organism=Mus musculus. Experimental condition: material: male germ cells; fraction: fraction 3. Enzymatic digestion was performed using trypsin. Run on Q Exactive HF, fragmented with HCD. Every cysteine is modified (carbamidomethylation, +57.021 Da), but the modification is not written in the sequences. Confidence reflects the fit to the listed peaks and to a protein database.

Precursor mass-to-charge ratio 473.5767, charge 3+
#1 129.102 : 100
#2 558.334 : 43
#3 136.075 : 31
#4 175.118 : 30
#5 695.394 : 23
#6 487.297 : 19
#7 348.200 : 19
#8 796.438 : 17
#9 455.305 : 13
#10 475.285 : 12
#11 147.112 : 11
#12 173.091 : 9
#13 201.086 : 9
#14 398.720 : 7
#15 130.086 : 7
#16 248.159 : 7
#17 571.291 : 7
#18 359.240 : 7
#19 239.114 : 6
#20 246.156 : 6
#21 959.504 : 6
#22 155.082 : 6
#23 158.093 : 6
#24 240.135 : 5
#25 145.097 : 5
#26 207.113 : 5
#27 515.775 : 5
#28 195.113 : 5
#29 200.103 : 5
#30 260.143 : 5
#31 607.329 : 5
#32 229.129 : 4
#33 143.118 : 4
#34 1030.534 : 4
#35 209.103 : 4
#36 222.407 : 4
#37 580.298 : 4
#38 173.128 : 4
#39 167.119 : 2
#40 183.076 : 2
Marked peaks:
y1 +R: 175.118
y2 +A: 246.156
y3 +I: 359.240
y4 +Q: 487.297
y5 +A: 558.334
y6 +H: 695.394
y6^2+: 348.200
y7 +T: 796.438
y7^2+: 398.720
y8 +Y: 959.504
y9 +A: 1030.534
y9^2+: 515.775
y10^2+ +E: 580.298
b2 +MK: 260.143
y1-NH3: 158.093
y2-NH3: 229.129
y10-H2O^2+: 571.291
int EA-CO: 173.091
int EA-H2O: 183.076
int AQ: 200.103
int EA: 201.086
int HA: 209.103
int TH: 239.114
imm. Y: 136.075
Best candidate: MKEAYTHAQIAR
Est. probability: 0.98
Chemical formula: C61H99N19O18S; Calculated monoisotopic mass: 1417.7136 Da; Bonds covered: 10 of 11; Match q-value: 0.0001; Protein: Serine/threonine-protein kinase ATR (Atr, Q9JKK8); Residues: 850-861; Taxon: Mus musculus; Order taken from the database: M1-K2